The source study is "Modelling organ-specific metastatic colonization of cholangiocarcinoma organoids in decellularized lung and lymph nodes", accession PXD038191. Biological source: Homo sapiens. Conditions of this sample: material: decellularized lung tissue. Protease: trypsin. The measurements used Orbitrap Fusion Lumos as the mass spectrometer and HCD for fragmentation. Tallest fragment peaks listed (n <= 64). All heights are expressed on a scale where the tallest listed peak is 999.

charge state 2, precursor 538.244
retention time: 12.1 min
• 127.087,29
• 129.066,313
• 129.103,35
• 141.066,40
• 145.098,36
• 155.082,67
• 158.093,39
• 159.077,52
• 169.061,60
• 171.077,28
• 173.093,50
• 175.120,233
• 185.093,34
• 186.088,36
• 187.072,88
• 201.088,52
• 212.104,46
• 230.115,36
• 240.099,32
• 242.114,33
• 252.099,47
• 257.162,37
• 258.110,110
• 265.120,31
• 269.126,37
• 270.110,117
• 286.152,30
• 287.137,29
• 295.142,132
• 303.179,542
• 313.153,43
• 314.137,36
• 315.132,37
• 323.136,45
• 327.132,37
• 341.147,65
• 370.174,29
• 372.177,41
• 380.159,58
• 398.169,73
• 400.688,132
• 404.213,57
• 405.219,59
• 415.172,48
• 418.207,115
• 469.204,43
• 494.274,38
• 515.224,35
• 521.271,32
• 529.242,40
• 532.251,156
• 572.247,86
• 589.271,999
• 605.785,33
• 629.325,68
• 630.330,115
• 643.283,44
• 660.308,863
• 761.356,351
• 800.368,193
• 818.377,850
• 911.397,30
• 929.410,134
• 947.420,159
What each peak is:
mz,ion
175.120,y(1) +R
303.179,y(3) +GA
418.207,y(4) +D
532.251,y(5) +N
589.271,y(6) +G
295.142,y(6)++
660.308,y(7) +A
761.356,y(8) +T
818.377,y(9) +G
947.420,y(10) +E
129.066,b(2) +GA
258.110,b(3) +E
315.132,b(4) +G
158.093,y(1)-NH3
286.152,y(3)-NH3
515.224,y(5)-NH3
572.247,y(6)-NH3
643.283,y(7)-NH3
372.177,y(8)-H2O++
800.368,y(9)-H2O
400.688,y(9)-H2O++
929.410,y(10)-H2O
240.099,b(3)-H2O
398.169,b(5)-H2O
469.204,b(6)-H2O
230.115,a(3)
287.137,a(4)
529.242,p-H2O++
141.066,int GT-H2O
145.098,int TA-CO
155.082,int TA-H2O
159.077,int GT
169.061,int EG-H2O
173.093,int TA
187.072,int EG
201.088,int AE
Proposed peptides:
1) GAEGTAGNDGAR (very high)
Calculated monoisotopic mass: 1074.4690 Da
Backbone bonds with an ion: 9 of 11
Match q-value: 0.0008
Protein: Collagen alpha-2(V) chain (COL5A2, P05997)
Location: 786-797
Organism: Homo sapiens
Measured neutral mass: 1074.473 Da